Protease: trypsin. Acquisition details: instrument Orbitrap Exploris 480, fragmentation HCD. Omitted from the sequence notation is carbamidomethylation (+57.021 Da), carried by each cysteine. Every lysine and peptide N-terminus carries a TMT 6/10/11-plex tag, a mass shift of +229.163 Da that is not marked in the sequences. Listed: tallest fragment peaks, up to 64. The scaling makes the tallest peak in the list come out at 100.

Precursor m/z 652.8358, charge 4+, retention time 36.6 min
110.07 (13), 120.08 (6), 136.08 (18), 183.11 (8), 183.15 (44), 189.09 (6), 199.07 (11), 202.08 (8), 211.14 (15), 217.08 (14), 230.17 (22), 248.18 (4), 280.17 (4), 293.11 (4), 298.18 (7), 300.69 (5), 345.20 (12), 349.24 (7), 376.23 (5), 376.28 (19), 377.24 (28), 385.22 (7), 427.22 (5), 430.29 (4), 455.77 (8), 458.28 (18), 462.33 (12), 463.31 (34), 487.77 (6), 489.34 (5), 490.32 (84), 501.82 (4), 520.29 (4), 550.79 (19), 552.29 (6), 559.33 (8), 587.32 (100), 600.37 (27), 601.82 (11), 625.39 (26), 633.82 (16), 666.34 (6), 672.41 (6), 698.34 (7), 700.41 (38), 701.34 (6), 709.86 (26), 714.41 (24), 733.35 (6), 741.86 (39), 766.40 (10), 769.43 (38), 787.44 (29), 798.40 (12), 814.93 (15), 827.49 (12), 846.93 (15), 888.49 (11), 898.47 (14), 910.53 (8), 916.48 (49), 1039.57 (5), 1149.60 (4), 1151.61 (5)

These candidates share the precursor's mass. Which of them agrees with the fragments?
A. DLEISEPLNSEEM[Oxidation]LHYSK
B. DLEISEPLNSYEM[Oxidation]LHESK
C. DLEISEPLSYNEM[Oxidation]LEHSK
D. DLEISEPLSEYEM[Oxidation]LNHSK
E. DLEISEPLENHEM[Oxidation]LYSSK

DLEISEPLSEYEM[Oxidation]LNHSK, labeled D.

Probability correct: 0.99
Peak annotations:
110.07  imm. H
136.08  imm. Y
183.15  internal-PL-CO
189.09  internal-SE-CO
199.07  internal-SE-H2O
211.14  internal-PL
217.08  internal-SE
230.17  intact tag
280.17  internal-PLS-H2O
293.11  internal-EY
298.18  internal-PLS
300.69  y3++
345.20  b1+
376.28  y1+
427.22  internal-ISEP
430.29  a2+
455.77  y6-CH4SO++
458.28  b2+
463.31  y2+
487.77  y6++
520.29  y7-CH4SO++
552.29  y7++
559.33  a3+
587.32  b3+
600.37  y3+
601.82  y8-CH4SO++
633.82  y8++
666.34  y9-CH4SO++
672.41  a4+
698.34  y9++
700.41  b4+
709.86  y10-CH4SO++
714.41  y4+
733.35  y10-NH3++
741.86  y10++
766.40  y11-CH4SO++
769.43  b5-H2O+
787.44  b5+
798.40  y11++
814.93  y12-CH4SO++
827.49  y5+
846.93  y12++
888.49  a6+
898.47  b6-H2O+
910.53  y6-CH4SO+
916.48  b6+
1039.57  y7-CH4SO+